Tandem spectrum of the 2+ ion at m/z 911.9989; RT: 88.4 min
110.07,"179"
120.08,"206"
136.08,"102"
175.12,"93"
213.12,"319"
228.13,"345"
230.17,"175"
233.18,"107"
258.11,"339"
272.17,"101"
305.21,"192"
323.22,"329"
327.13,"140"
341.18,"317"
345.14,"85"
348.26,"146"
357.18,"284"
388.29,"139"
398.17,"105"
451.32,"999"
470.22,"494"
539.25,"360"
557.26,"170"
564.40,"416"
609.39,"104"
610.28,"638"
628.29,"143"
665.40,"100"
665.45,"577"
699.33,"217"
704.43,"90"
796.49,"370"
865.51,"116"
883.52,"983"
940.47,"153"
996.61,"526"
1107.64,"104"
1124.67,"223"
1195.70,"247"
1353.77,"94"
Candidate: [Acetyl]-AVQESAAQLSMTLK[TMTpro]
Estimated confidence: almost certain, 99%
Mods: acetylation on the N-terminus and a TMTpro tag on K14
Chemical formula: C72[13C]7H136N18[15N]2O26S
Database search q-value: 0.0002
From protein: E3 ubiquitin-protein transferase MAEA (Maea, Q5RKJ1)
Observed mass: 1821.983 Da
Fragment assignments: {"b2": 213.12, "internal-VQ": 228.13, "internal-QE": 258.11, "intact tag": 305.21, "internal-QES-H2O": 327.13, "b3": 341.18, "internal-QES": 345.14, "internal-VQE": 357.18, "y1": 451.32, "b4": 470.22, "b5-H2O": 539.25, "b5": 557.26, "y2": 564.40, "b6-H2O": 610.28, "b6": 628.29, "y3": 665.45, "b7": 699.33, "y4": 796.49, "y5-H2O": 865.51, "y5": 883.52, "b9": 940.47, "y6": 996.61, "y7-NH3": 1107.64, "y7": 1124.67, "y8": 1195.70, "y10": 1353.77}

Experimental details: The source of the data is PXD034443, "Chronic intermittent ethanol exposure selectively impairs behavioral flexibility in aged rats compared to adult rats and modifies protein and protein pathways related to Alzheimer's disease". Source species: Rattus norvegicus. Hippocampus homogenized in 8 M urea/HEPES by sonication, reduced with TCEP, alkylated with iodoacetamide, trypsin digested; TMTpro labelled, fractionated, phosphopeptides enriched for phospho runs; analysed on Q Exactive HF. Sample details: material: hippocampus; time: aged (70 weeks old at start); tmt mix: ethanol gavage and water gavage rats; fraction: 23. The sample was digested using trypsin. Which instrument? Q Exactive HF.